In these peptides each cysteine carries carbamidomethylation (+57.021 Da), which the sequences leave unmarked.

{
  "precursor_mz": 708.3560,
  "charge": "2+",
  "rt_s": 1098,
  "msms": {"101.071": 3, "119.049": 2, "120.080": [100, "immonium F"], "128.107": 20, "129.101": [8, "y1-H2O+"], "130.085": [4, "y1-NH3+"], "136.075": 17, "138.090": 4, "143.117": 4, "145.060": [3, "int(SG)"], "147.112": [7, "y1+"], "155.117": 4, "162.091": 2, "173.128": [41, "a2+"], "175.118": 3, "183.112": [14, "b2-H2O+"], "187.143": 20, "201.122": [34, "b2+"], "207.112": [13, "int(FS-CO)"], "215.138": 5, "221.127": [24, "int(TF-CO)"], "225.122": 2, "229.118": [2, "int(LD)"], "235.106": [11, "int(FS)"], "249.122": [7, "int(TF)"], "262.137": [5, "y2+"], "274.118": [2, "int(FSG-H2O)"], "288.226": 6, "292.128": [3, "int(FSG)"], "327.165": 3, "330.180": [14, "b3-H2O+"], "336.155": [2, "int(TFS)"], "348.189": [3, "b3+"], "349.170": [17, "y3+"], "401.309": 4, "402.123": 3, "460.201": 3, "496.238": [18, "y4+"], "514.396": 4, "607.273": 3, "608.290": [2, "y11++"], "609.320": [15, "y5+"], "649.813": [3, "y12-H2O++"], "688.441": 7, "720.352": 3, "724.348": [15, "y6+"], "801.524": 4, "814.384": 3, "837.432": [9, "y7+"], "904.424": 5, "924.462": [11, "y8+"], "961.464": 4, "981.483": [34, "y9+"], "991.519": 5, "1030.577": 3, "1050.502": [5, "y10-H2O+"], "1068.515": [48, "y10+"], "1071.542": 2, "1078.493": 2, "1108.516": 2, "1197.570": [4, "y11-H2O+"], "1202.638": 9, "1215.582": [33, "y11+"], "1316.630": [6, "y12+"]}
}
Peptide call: VTFSGSLDLFSDK, probability 99%
Modifications: none; Molecular formula: C64H98N14O22; Error: -0.4 ppm; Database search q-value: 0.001; From protein: Dolichyl-diphosphooligosaccharide--protein glycosyltransferase 48 kDa subunit (ddost, Q54E62); Position in protein: 228-240; Measured neutral mass: 1414.697 Da; Order taken from the database: none

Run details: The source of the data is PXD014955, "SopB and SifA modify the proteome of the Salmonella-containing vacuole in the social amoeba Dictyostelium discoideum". Species in the dataset: Dictyostelium discoideum and Salmonella enterica subsp. enterica serovar Typhimurium str. 14028S. The study asks how the Salmonella Typhimurium effectors SopB and SifA remodel the Salmonella-containing vacuole in the amoeba Dictyostelium discoideum. Fractions enriched in the vacuoles were isolated from amoebae infected with wild-type, sopB or sifA bacteria and analysed by gel-fractionated shotgun proteomics. Sample details: fraction: gel slice 6. Cleaved with trypsin. Recorded with HCD fragmentation (instrument: Q Exactive).